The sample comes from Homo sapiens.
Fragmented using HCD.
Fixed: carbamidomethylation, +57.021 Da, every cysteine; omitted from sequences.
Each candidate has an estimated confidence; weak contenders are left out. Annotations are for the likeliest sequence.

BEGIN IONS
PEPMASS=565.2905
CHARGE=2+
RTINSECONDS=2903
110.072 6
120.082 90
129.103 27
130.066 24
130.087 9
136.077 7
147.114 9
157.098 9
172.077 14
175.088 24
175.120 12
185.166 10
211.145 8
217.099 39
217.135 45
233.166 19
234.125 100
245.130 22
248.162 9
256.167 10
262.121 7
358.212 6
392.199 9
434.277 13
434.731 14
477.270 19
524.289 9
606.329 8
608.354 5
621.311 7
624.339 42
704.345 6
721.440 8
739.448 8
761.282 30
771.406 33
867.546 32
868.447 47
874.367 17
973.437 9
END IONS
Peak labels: y1 147.114, y2 248.162, y4 477.270, y5 624.339, y6 771.406, y7^2+ 434.731, b2 262.121, y1-H2O 129.103, y1-NH3 130.087, y3-H2O 358.212, y5-H2O 606.329, a2 234.125, int(FP-CO) 217.135, int(FP) 245.130, int(FPF) 392.199, int(PFFTQ) 621.311, imm F 120.082
Call: NFPFFTQTK
Confidence: 99%
Calculated monoisotopic mass: 1128.5604 Da
Backbone bonds with an ion: 6 of 8
From protein: Cadherin-5 (CDH5, P33151)
Location: 254-262
Observed mass: 1128.566 Da